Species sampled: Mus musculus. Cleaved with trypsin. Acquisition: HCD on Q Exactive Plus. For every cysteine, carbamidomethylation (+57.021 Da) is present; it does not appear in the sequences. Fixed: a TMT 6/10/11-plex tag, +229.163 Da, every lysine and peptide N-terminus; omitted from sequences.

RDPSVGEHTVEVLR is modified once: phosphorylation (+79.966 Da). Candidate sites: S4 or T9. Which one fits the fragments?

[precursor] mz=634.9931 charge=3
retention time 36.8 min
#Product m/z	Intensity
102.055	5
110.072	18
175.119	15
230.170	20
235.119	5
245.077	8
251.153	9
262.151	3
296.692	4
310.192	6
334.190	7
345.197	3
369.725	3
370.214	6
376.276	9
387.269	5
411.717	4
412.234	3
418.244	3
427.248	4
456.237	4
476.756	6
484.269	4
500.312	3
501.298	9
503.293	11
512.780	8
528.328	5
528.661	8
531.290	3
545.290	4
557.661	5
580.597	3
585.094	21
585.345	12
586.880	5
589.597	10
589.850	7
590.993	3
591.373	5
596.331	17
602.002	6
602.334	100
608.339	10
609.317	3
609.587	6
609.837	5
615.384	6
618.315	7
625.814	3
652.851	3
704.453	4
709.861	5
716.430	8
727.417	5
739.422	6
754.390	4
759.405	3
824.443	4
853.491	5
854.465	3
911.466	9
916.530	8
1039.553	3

The modification sits at S4, so the peptide is RDPS(+79.97)VGEHTVEVLR. Fits S4, not T9: y7++ at 427.248, y6 at 716.430 and y7 at 853.491.

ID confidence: 99%
Ion assignments:
m/z 102.055: immonium E
m/z 110.072: immonium H
m/z 175.119: y1
m/z 230.170: tag ion
m/z 251.153: b2++
m/z 334.190: b4-H3PO4++
m/z 387.269: y3
m/z 412.234: b6-H3PO4++
m/z 418.244: y7-H2O++
m/z 427.248: y7++
m/z 476.756: b7-H3PO4++
m/z 484.269: b2-NH3
m/z 501.298: b2
m/z 545.290: b8-H3PO4++
m/z 602.334: precursor-H3PO4+++
m/z 615.384: y5
m/z 652.851: y12-H3PO4++
m/z 709.861: b11-H3PO4++
m/z 716.430: y6
m/z 759.405: b12-H3PO4++
m/z 853.491: y7
m/z 1039.553: y9